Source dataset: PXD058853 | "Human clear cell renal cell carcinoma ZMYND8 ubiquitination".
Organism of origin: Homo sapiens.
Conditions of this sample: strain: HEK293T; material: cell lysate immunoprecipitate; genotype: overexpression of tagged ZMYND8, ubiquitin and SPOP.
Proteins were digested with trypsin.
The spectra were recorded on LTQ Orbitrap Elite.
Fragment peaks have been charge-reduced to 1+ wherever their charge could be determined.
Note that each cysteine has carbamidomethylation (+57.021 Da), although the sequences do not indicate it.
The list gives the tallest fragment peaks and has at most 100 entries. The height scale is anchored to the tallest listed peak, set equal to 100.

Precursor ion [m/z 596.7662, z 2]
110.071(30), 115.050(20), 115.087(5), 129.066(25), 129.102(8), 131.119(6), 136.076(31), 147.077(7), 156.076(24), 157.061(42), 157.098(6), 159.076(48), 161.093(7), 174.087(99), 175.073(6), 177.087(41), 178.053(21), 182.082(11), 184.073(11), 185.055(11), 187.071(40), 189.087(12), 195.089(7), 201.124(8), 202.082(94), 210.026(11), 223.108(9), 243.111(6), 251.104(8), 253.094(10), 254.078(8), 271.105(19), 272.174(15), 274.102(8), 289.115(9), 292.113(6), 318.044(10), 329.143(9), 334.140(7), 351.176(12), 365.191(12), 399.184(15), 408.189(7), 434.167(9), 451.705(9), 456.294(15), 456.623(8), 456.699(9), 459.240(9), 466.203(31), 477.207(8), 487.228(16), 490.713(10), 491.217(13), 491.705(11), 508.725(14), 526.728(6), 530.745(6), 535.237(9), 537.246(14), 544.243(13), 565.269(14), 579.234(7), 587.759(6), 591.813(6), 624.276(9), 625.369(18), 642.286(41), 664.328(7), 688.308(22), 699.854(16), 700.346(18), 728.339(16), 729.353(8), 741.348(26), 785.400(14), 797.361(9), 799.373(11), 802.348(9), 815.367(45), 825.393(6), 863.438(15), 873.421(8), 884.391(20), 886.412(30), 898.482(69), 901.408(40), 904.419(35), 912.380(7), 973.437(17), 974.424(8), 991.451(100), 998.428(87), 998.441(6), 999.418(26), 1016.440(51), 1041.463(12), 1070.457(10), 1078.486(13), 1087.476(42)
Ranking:
1) NSSYVHGGVDAS, almost certain
PTMs: none
Precursor error: +1.9 ppm
Share of listed intensity explained: 65%
Protein match: Ras GTPase-activating protein-binding protein 2 (G3BP2, Q9UN86)
Location: 37-48
Neutral mass: 1191.518 Da
Termini: one end was not made by the enzyme
Stretches of unproven order: none
Annotation:
| m/z | ion |
|---|---|
| 110.071 | H immonium |
| 115.050 | int GG |
| 129.102 | int GV-CO |
| 136.076 | Y immonium |
| 147.077 | int SS-CO |
| 157.061 | int SS-H2O |
| 157.098 | int GV |
| 159.076 | y2-H2O |
| 174.087 | a2 |
| 175.073 | int SS |
| 177.087 | y2 |
| 184.073 | b2-H2O |
| 185.055 | b2-NH3 |
| 187.071 | int DA |
| 195.089 | int HG |
| 202.082 | b2 |
| 223.108 | int SY-CO |
| 251.104 | int SY |
| 271.105 | b3-H2O |
| 274.102 | y3-H2O |
| 289.115 | b3 |
| 292.113 | y3 |
| 329.143 | int GGVD |
| 351.176 | int VHGG |
| 434.167 | b4-H2O |
| 487.228 | y10-H2O++ |
| 508.725 | b10++ |
| 530.745 | y11-H2O++ |
| 535.237 | b11-H2O++ |
| 544.243 | b11++ |
| 587.759 | precursor-H2O++ |
| 624.276 | y7-H2O |
| 642.286 | y7 |
| 688.308 | b6 |
| 741.348 | y8 |
| 802.348 | b8 |
| 873.421 | a9 |
| 884.391 | b9-NH3 |
| 886.412 | y9-H2O |
| 901.408 | b9 |
| 904.419 | y9 |
| 973.437 | y10-H2O |
| 991.451 | y10 |
| 998.428 | b10-H2O |
| 999.418 | b10-NH3 |
| 1016.440 | b10 |
| 1070.457 | b11-NH3 |
| 1078.486 | y11 |
| 1087.476 | b11 |